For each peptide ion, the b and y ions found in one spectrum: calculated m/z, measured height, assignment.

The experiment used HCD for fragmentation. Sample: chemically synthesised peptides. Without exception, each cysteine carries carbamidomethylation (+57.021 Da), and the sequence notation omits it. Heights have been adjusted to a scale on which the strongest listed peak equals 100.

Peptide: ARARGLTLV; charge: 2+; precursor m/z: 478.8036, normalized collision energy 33
118.086[100] y1
228.146[31] b2
231.170[56] y2
256.656[10] b5++
313.198[10] b6++
363.722[65] b7++
420.264[59] b8++
443.285[14] y8++
455.284[9] b4
658.425[6] y6
729.462[53] y7

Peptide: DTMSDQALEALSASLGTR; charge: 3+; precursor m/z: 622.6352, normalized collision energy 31
175.119[17] y1
217.082[39] b2
333.188[31] y3
435.154[6] b4
446.272[26] y4
533.304[59] y5
604.341[42] y6
678.240[9] b6
691.373[100] y7
749.277[34] b7
804.457[32] y8
862.361[15] b8
875.495[30] y9
991.404[21] b9
1004.537[26] y10
1062.441[19] b10
1117.621[8] y11

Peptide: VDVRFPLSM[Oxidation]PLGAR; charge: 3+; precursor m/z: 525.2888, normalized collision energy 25
175.119[6] y1
215.103[5] b2
257.161[18] y5++
303.178[9] y3
309.174[2] b5++
330.679[6] y6++
357.700[6] b6++
374.195[3] y7++
414.242[6] b7++
416.262[4] y4
457.758[3] b8++
470.272[3] b4
479.263[2] y9++
513.314[100] y5
531.276[11] b9++
617.341[9] b5
630.848[12] y11++
660.350[6] y6
664.855[2] b12++
680.382[14] y12++
737.895[11] y13++
747.382[9] y7
827.477[12] b7
914.509[5] b8
1061.545[6] b9

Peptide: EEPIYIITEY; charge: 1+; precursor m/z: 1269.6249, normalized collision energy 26
259.092[3] b2
311.124[2] y2
356.145[4] b3
412.171[5] y3
469.229[12] b4
525.255[4] y4
632.293[42] b5
638.340[6] y5
745.377[100] b6
801.403[7] y6
858.461[55] b7
959.508[22] b8
1011.540[15] y8
1088.551[16] b9

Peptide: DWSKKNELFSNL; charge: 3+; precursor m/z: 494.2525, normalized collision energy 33
132.102[100] y1
246.145[4] y2
302.114[95] b2
380.193[2] b6++
389.146[11] b3
444.714[6] b7++
501.256[26] b8++
574.790[27] b9++
618.306[26] b10++
675.328[44] b11++
888.421[8] b7
1001.505[10] b8

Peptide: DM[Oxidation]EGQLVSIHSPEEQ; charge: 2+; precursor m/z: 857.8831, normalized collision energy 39
147.076[27] y1
263.070[100] b2
276.119[14] y2
392.112[35] b3
405.162[3] y3
449.134[17] b4
502.214[66] y4
577.192[11] b5
589.246[21] y5
690.276[9] b6
726.305[22] y6
789.345[1] b7
839.389[2] y7
926.421[9] y8
989.461[1] b9
1025.490[5] y9
1138.574[3] y10
1323.654[1] y12

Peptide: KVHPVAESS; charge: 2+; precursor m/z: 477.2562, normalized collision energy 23
106.050[18] y1
193.082[76] y2
228.171[7] b2
316.698[7] b6++
322.124[6] y3
365.230[100] b3
381.219[38] b7++
393.162[9] y4
424.735[43] b8++
462.282[3] b4
561.351[27] b5
589.283[63] y6
632.388[23] b6
726.342[7] y7
761.430[77] b7
825.410[3] y8
848.462[28] b8

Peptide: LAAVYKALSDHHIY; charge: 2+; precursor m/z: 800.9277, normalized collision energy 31
182.081[4] y1
185.128[42] b2
256.166[100] b3
295.165[7] y2
355.234[33] b4
432.224[36] y3
518.297[10] b5
542.283[6] y9++
569.283[38] y4
585.319[10] b11++
623.814[12] y10++
646.392[7] b6
653.849[86] b12++
673.349[10] y11++
684.310[6] y5
708.867[15] y12++
710.391[35] b13++
717.429[23] b7
744.386[7] y13++
771.342[16] y6
830.513[12] b8
884.426[17] y7
917.545[3] b9
955.463[37] y8
1032.572[19] b10
1083.558[29] y9
1169.631[55] b11
1246.621[36] y10
1306.690[3] b12
1345.690[5] y11
1416.727[4] y12

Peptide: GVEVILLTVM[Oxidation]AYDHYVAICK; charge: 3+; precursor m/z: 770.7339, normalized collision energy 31
147.113[42] y1
157.097[85] b2
286.140[100] b3
307.143[82] y2
385.208[65] b4
491.265[22] y4
498.292[25] b5
753.396[21] y6
793.871[65] y13++
850.413[68] y14++
890.455[18] y7
906.955[43] y15++
963.497[25] y16++
1168.546[19] y9

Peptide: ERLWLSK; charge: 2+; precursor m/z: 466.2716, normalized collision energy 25
147.113[58] y1
234.145[87] y2
286.151[6] b2
293.161[3] b4++
347.229[17] y3
349.703[3] b5++
393.219[7] b6++
399.235[5] b3
401.750[54] y6++
533.308[7] y4
585.314[40] b4
646.392[7] y5
698.398[100] b5
785.430[71] b6